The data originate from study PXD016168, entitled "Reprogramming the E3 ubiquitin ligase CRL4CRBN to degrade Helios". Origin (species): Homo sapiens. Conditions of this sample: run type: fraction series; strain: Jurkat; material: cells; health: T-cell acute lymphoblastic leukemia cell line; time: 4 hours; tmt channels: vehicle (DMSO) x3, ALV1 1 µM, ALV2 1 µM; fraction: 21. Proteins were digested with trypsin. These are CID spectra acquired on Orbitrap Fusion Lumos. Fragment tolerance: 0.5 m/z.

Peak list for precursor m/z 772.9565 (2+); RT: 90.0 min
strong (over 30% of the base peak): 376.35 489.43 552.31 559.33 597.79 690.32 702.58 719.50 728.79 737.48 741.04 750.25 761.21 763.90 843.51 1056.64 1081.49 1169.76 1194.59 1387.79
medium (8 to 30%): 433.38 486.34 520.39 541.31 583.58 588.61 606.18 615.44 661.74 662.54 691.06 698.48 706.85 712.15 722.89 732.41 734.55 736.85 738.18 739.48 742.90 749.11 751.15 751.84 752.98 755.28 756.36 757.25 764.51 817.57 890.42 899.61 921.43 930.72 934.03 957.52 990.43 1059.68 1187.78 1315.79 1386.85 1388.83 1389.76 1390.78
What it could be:
  (tmt)-GAQELDNVIK(tmt) (high)
Formula: C62[13C]8H119N15[15N]2O21; Monoisotopic mass: 1543.8976 Da; Mass error: +0.6 ppm; Share of listed intensity explained: 31%; From protein: Src kinase-associated phosphoprotein 1 (SKAP1, Q86WV1); Protein's organism: Homo sapiens; Measured neutral mass: 1543.898 Da; Residues whose order the peaks leave open: G1-A2
Peaks accounted for:
mz,ion
376.35,y1+
486.34,b3+
489.43,y2+
588.61,y3+
615.44,b4+
702.58,y4+
763.90,precursor-H2O++
817.57,y5+
843.51,b6+
930.72,y6+
957.52,b7+
1056.64,b8+
1059.68,y7+
1169.76,b9+
1187.78,y8+